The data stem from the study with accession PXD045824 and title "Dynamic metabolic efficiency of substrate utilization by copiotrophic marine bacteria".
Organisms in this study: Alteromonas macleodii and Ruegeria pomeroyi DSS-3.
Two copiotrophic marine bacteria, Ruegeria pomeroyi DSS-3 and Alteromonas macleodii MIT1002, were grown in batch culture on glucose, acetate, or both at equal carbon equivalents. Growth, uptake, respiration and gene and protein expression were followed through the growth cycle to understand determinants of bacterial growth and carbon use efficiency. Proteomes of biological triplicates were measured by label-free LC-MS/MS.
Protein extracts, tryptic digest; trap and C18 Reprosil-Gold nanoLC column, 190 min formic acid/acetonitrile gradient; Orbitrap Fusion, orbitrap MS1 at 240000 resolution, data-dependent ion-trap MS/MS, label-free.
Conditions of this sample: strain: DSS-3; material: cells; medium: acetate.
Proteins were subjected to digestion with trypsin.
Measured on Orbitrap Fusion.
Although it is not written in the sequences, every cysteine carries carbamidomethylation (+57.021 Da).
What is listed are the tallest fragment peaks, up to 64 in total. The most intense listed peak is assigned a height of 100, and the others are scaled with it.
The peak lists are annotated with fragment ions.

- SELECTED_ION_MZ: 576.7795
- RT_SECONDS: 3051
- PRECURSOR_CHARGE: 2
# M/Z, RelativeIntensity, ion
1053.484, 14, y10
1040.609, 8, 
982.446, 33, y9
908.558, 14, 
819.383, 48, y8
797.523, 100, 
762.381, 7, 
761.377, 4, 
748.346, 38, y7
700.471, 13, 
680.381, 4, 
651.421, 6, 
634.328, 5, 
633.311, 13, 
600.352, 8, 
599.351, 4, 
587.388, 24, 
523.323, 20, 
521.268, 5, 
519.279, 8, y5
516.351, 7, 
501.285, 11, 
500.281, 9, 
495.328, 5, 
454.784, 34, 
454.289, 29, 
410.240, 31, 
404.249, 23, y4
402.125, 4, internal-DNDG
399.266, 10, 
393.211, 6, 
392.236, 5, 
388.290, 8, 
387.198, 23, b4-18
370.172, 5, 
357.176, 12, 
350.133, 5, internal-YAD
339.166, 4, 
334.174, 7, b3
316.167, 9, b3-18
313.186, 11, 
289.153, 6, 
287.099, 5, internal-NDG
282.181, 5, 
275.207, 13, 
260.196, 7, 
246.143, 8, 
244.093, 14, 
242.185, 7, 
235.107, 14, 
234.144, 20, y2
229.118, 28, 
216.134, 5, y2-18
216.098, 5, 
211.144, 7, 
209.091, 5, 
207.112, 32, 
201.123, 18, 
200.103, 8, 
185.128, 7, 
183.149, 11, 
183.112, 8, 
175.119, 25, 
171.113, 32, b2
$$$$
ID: VAYADNDGISK
How sure: confident, 99%
Chemical formula: C49H77N13O19 | Calculated mass: 1151.5459 Da | Error: -1.2 ppm | Intensity explained: 29% | Backbone bonds with an ion: 7 of 10 | From protein: Outer membrane porin (SPO3430, Q5LMY2) | Taxon: Ruegeria pomeroyi | Order taken from the database: D5-N6, G8-I9, S10-K11
Probable co-eluting peptide: LDQPIAQIKK/2 at m/z 577.35, with b2 229.118, y2 275.207, b3 357.176, y3 388.290, y4 516.351, y5 587.388, y6 700.471, y7 797.523, y9 1040.609